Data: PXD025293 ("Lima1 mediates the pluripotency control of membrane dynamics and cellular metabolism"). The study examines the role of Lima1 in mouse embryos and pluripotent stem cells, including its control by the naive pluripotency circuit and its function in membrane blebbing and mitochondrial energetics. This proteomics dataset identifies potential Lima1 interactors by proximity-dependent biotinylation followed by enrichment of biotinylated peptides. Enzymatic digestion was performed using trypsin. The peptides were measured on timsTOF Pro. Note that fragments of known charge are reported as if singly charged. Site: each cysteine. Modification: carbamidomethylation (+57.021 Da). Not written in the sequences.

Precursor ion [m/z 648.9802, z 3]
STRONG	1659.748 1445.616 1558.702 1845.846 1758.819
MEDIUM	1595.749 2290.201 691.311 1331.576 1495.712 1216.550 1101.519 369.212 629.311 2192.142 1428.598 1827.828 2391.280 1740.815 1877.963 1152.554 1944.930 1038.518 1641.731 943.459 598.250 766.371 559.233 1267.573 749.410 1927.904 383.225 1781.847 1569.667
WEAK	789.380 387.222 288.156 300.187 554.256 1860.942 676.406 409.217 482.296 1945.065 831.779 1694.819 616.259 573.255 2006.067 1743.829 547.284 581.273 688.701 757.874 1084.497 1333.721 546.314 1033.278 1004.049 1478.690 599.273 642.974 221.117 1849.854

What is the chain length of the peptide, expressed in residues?
Residues: 17.

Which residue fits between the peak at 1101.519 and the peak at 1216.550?
Here the gap is 115.031, a match for aspartate (D) with its residue mass of 115.027.

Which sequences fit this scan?
VSVTINDDGTLHM[Oxidation]HFSR
Posterior probability: 99%
Lower-ranked matches: none in contention

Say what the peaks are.
y(14): 1659.75
y(12): 1445.62
y(13): 1558.70
y(16): 1845.85
y(15): 1758.82
y(14)-CH4SO: 1595.75
y(11): 1331.58
y(10): 1216.55
y(9): 1101.52
b(4)-H2O: 369.21
y(5)-CH4SO: 629.31
y(12)-NH3: 1428.60
y(16)-H2O: 1827.83
y(15)-H2O: 1740.82
y(10)-CH4SO: 1152.55
y(14)-H2O: 1641.73
y(7): 943.46
y(6)-CH4SO: 766.37
y(11)-CH4SO: 1267.57
y(16)-CH4SO: 1781.85
b(4): 387.22
SVT internal: 288.16
y(3): 409.22
b(5)-H2O: 482.30
y(15)-CH4SO: 1694.82
y(9)-NH3: 1084.50
precursor-H2O³⁺: 642.97

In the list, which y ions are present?
y3, y7, y9, y10, y11, y12, y13, y14, y15 and y16.

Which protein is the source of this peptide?
RNA-binding protein NOB1 (Nob1, Q8BW10), residues 287 to 303.